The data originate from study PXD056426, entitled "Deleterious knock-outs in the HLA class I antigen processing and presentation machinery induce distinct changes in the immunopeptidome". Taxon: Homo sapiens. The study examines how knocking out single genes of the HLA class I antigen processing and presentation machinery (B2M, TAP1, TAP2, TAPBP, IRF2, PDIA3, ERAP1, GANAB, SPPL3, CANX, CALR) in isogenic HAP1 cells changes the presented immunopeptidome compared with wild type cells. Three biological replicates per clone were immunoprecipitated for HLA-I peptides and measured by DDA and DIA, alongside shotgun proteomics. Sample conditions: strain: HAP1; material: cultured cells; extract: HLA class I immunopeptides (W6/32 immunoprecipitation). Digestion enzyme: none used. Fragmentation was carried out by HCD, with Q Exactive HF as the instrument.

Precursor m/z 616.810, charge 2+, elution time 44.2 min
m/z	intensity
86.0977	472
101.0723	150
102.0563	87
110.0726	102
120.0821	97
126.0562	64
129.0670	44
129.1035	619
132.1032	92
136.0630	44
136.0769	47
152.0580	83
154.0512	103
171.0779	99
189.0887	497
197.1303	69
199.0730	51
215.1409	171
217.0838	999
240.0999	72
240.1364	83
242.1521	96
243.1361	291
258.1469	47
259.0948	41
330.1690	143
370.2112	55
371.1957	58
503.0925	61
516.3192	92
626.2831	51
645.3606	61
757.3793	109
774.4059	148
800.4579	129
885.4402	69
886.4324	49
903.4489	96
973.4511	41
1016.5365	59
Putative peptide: SELEEEKQQL
Probability: 99%
Share of listed intensity explained: 68%
Backbone bonds with an ion: 7 of 9
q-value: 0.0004
Species: Homo sapiens
Order not shown by the fragments: S1-E2, K7-Q8
Marked peaks: y1 132.1032, y4 516.3192, y5 645.3606, y6 774.4059, y7 903.4489, y8 1016.5365, b2 217.0838, b3 330.1690, b8 973.4511, y2-H2O 242.1521, y2-NH3 243.1361, y3-H2O 370.2112, y3-NH3 371.1957, y6-NH3 757.3793, y7-H2O 885.4402, b2-H2O 199.0730, a2 189.0887, int(EK-H2O) 240.1364, int(EK) 258.1469, int(EE) 259.0948, Imm-L/I 86.0977, Imm-Q 101.0723, Imm-E 102.0563, y7-H2O M+1 886.4324